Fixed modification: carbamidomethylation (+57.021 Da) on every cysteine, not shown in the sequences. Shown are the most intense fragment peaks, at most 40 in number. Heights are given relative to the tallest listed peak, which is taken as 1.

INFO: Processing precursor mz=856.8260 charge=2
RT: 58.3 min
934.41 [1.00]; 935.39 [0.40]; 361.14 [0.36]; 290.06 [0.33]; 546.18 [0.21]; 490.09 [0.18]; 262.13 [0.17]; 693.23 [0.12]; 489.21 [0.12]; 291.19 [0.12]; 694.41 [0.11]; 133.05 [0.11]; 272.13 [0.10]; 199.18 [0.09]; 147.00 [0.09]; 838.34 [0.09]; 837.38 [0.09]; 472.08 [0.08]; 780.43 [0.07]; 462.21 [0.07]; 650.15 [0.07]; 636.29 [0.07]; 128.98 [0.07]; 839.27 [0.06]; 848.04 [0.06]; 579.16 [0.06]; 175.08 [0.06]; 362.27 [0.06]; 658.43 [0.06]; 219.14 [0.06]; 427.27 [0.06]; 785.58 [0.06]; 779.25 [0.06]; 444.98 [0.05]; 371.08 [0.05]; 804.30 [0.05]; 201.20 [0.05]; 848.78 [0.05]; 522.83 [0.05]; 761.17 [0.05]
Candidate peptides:
1. CEAECEPGSFGPGCR (0.99)
Modifications: only the fixed ones
Explained intensity: 74%
Source protein: Multiple epidermal growth factor-like domains protein 6 (Megf6, Q80V70)
Protein positions: 684-698
Precursor neutral mass: 1711.637 Da
Residues whose order the peaks leave open: C1-E2, P12-C14
Annotation:
175.08	y1+
489.21	y4+
546.18	y5+
693.23	y6+
780.43	y7+
837.38	y8+
934.41	y9+
290.06	b2+
361.14	b3+
490.09	b4+
650.15	b5+
779.25	b6+
272.13	b2-H2O+
472.08	b4-H2O+
761.17	b6-H2O+
133.05	a1+
262.13	a2+
462.21	a4+
848.04	precursor-H2O++
362.27	b3+ iso1
935.39	y9+ iso1

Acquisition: The sample was obtained from Mus musculus. Sample details: material: foetal testis; time: embryonic day 16.5; genotype: wild type; treatment: benzonase; extract: anti-HA immunoprecipitation. Digestion was done with trypsin. Data were collected with HCD fragmentation on Orbitrap Fusion Lumos. The fragment scans are low resolution (about ±0.5 m/z).